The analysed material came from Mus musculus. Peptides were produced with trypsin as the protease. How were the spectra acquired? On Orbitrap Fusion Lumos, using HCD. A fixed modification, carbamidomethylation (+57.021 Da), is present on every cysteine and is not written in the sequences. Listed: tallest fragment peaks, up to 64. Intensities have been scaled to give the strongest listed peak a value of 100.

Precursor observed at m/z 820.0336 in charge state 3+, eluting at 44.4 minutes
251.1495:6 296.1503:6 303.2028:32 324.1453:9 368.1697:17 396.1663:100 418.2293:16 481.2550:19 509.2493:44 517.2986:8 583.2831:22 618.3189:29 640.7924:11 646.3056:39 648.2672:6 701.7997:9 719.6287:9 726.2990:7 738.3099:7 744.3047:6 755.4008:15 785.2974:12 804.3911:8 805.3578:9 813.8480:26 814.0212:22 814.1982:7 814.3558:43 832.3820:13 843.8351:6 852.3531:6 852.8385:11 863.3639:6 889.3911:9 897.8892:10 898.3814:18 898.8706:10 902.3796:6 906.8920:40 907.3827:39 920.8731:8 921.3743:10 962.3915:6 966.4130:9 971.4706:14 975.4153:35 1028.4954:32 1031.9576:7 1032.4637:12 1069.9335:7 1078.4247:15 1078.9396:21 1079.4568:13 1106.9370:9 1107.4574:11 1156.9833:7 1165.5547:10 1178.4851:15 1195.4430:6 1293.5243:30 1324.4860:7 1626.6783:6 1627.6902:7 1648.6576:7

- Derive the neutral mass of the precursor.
  Multiplying (m/z − 1.00728) by 3 gives a neutral mass of 2457.079 Da.

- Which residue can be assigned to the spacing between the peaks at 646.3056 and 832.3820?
  A gap of 186.0764 fits tryptophan (W), residue mass 186.0793.

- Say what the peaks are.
  - int. HL, 251.1495
- int. HW-CO, 296.1503
- y3, 303.2028
- int. HW, 324.1453
- a3, 368.1697
- b3, 396.1663
- y4, 418.2293
- a4, 481.2550
- b4, 509.2493
- y5, 517.2986
- y11 2+, 583.2831
- y12 2+, 640.7924
- b5, 646.3056
- b13 2+, 744.3047
- y7, 755.4008
- a6, 804.3911
- y16 2+, 813.8480
- p-H2O 3+, 814.0212
- p-NH3 3+, 814.3558
- b6, 832.3820
- b15-NH3 2+, 843.8351
- b15 2+, 852.3531
- y17-H2O 2+, 897.8892
- y17-NH3 2+, 898.3814
- y17 2+, 906.8920
- b16 2+, 920.8731
- b16 2+ M+1, 921.3743
- b17-H2O 2+, 962.3915
- y18-H2O 2+, 966.4130
- y9, 971.4706
- y18 2+, 975.4153
- y10, 1028.4954
- y19 2+, 1031.9576
- y19 2+ M+1, 1032.4637
- b19-NH3 2+, 1069.9335
- b20 2+, 1106.9370
- y11, 1165.5547
- b10, 1178.4851
- b11, 1293.5243
- y16, 1626.6783
- y16 M+1, 1627.6902

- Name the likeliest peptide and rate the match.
  (pyro)-QFHLHWGSSDDHGSEHTVDGVK (0.99)

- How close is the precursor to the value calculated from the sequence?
  The calculated m/z equals 820.0317; accordingly, the error equals +2.3 ppm.

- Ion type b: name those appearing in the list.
  b3, b4, b5, b6, b10, b11, b13, b15, b16 and b20.

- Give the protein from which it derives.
  Carbonic anhydrase 3 (Ca3, P16015), residues 92 to 113.

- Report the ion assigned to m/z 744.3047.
  Peak at m/z 744.3047, assigned b13 2+: the first 13 residues (QFHLHWGSSDDHG), charge 2+.